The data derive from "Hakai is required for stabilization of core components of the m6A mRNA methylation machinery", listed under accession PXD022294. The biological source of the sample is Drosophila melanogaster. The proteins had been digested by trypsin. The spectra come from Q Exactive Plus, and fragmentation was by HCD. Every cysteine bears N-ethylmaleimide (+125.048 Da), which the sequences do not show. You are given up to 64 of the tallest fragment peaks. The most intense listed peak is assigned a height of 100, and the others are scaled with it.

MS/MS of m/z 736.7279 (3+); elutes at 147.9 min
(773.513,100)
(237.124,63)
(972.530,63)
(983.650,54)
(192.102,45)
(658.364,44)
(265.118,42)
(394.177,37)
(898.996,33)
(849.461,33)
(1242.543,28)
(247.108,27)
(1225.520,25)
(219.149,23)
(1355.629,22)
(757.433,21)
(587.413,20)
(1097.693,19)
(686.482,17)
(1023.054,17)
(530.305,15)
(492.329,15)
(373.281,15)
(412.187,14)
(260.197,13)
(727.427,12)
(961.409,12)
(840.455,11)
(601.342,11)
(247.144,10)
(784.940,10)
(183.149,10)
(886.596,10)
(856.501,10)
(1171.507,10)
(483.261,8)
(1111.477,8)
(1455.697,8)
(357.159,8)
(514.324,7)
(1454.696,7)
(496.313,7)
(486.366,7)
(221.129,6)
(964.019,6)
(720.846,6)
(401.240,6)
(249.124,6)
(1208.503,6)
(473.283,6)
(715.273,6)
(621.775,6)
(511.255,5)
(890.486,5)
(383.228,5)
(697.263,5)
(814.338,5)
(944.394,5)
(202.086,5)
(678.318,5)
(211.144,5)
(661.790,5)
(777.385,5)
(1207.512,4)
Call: YTFVEDCKNPLSVTILIK (prob. 99%)
Elemental formula: C102H162N22O30S
Theoretical neutral mass: 2207.1548 Da
Share of listed intensity explained: 72%
Cleavages seen: 15 of 17
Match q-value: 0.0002
Protein match: Chaperonin containing TCP1 subunit 6 (CCT6, Q9VXQ5)
Protein positions: 362-379
Species: Drosophila melanogaster
Neutral mass: 2207.162 Da
Assigned peaks: {"internal PL-28": 183.15, "internal PL": 211.14, "internal FV-28": 219.15, "internal TF-28": 221.13, "a2": 237.12, "b2-18": 247.11, "internal FV": 247.14, "internal TF": 249.12, "y2": 260.20, "b2": 265.12, "internal CK": 357.16, "y3": 373.28, "b3-18": 394.18, "internal LSVT": 401.24, "b3": 412.19, "a4": 483.26, "y4": 486.37, "y9(2+)": 492.33, "b4": 511.26, "y5": 587.41, "b10(2+)": 661.79, "y6": 686.48, "y12(2+)": 727.43, "y7": 773.51, "y13(2+)": 784.94, "y14-18(2+)": 840.46, "y14(2+)": 849.46, "y8": 886.60, "y15-17(2+)": 890.49, "y15(2+)": 899.00, "y16-17(2+)": 964.02, "y16(2+)": 972.53, "y9": 983.65, "y17(2+)": 1023.05, "y10": 1097.69, "b8": 1111.48, "b9-18": 1207.51, "b9-17": 1208.50, "b9": 1225.52}